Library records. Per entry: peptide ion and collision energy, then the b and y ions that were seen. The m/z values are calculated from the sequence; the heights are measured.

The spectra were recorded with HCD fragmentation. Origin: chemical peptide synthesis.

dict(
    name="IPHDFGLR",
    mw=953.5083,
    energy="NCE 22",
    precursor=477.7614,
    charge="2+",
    mz=[175.119, 211.144, 288.203, 348.203, 372.693, 421.219, 463.230, 492.293, 607.320, 744.379],
    int=[3, 5, 2, 2, 100, 54, 1, 4, 6, 12],
    annotation=["y1", "b2", "y2", "b3", "y6(2+)", "y7(2+)", "b4", "y4", "y5", "y6"]
)

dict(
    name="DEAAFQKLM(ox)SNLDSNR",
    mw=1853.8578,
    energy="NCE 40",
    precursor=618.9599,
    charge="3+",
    mz=[175.119, 245.077, 289.162, 316.114, 376.194, 387.151, 491.221, 534.219, 569.266, 597.301, 604.305, 661.330, 718.348, 734.864, 805.380, 870.423, 903.457, 952.415, 1065.499, 1193.594, 1321.653],
    int=[24, 100, 3, 33, 42, 5, 19, 1, 1, 6, 10, 1, 8, 1, 22, 1, 1, 8, 7, 3, 1],
    annotation=["y1", "b2", "y2", "b3", "y3", "b4", "y4", "b5", "b10(2+)", "y10(2+)", "y5", "y11(2+)", "y6", "y12(2+)", "y7", "y15(2+)", "b8", "y8", "y9", "y10", "y11"]
)

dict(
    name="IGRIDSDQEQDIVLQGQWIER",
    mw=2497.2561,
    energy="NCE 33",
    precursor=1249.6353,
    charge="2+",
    mz=[175.119, 304.162, 327.214, 555.325, 603.325, 731.383, 757.384, 788.405, 885.442, 916.464, 1014.485, 1029.548, 1128.616, 1257.571, 1469.723, 1741.887],
    int=[37, 3, 7, 63, 5, 4, 100, 12, 5, 15, 17, 12, 4, 49, 5, 7],
    annotation=["y1", "y2", "b3", "b5", "y4", "y5", "b7", "y6", "b8", "y7", "b9", "y8", "y9", "b11", "b13", "y14"]
)

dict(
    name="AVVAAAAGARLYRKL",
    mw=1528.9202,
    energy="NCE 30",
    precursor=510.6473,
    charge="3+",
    mz=[132.102, 171.113, 260.197, 270.181, 341.218, 412.255, 488.806, 524.325, 559.843, 595.362, 630.880, 680.415, 729.949],
    int=[4, 23, 1, 7, 2, 1, 2, 4, 12, 38, 74, 100, 1],
    annotation=["y1", "b2", "y2", "b3", "b4", "b5", "y8(2+)", "y9(2+)", "y10(2+)", "y11(2+)", "y12(2+)", "y13(2+)", "y14(2+)"]
)

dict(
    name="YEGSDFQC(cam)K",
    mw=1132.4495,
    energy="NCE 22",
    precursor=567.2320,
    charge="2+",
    mz=[147.113, 293.113, 307.143, 349.152, 350.135, 392.668, 421.179, 435.202, 437.167, 485.700, 552.194, 582.270, 697.297, 699.262, 784.329, 827.321, 841.351, 970.393, 987.351],
    int=[3, 81, 7, 1, 6, 1, 2, 4, 3, 4, 4, 8, 7, 1, 6, 1, 100, 11, 1],
    annotation=["y1", "b2", "y2", "y5(2+)", "b3", "y6(2+)", "y7(2+)", "y3", "b4", "y8(2+)", "b5", "y4", "y5", "b6", "y6", "b7", "y7", "y8", "b8"]
)

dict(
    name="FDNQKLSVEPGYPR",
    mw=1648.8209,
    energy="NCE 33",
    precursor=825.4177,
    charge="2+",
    mz=[175.119, 263.103, 272.172, 377.146, 435.235, 492.257, 505.204, 573.319, 589.309, 633.299, 637.349, 694.370, 718.352, 746.383, 751.884, 817.420, 833.415, 904.452, 932.484, 1017.536, 1061.526, 1145.631, 1273.690, 1378.664, 1387.733],
    int=[4, 15, 18, 15, 3, 3, 16, 6, 100, 5, 1, 6, 27, 19, 3, 31, 4, 95, 2, 94, 4, 30, 4, 1, 1],
    annotation=["y1", "b2", "y2", "b3", "y3", "y4", "b4", "y10(2+)", "y5", "b5", "y11(2+)", "y12(2+)", "y6", "b6", "y13(2+)", "y7", "b7", "y8", "b8", "y9", "b9", "y10", "y11", "b12", "y12"]
)

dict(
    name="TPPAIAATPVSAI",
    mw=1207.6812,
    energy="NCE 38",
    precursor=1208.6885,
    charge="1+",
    mz=[132.102, 199.108, 203.139, 290.171, 296.160, 367.198, 389.239, 480.282, 486.292, 551.319, 587.340, 622.356, 723.404],
    int=[6, 65, 5, 7, 40, 100, 2, 33, 23, 26, 4, 35, 5],
    annotation=["y1", "b2", "y2", "y3", "b3", "b4", "y4", "b5", "y5", "b6", "y6", "b7", "b8"]
)